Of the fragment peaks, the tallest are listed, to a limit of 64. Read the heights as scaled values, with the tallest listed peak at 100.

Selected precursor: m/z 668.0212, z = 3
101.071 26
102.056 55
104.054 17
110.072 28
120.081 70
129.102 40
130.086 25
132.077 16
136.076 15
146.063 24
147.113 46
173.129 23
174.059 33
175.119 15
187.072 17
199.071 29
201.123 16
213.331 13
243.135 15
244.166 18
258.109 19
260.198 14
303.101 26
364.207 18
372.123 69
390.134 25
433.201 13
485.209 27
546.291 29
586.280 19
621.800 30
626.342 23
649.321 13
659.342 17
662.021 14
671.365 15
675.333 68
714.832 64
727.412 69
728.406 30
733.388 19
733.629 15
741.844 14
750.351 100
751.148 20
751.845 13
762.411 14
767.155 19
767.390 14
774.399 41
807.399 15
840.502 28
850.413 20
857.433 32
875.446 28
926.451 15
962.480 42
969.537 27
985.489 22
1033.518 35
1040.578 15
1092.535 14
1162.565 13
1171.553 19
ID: IERTVQIEASTVEIEER
Match confidence: 0.99
Mass error: +2.0 ppm; From protein: Septin-2 (Septin2, P42208); Species: Mus musculus
Fragment assignments: y(1) (175.119); y(3) (433.201); y(4) (546.291); y(5) (675.333); y(6) (774.399); y(7) (875.446); y(8) (962.480); y(9) (1033.518); y(10) (1162.565); b(2) (243.135); b(6) (727.412); b(6)^2 (364.207); b(7) (840.502); b(8) (969.537); b(9) (1040.578); y(7)-H2O (857.433); prec-H2O^3 (662.021); imm(Q) (101.071); imm(E) (102.056)

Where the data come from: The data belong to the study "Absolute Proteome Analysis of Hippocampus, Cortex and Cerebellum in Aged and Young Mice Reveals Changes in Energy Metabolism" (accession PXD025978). Biological source: Mus musculus. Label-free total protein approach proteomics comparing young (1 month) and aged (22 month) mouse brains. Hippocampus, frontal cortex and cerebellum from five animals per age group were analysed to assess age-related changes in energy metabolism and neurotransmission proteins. Proteolytic enzyme: trypsin. Instrument = Q Exactive HF; fragmentation = HCD.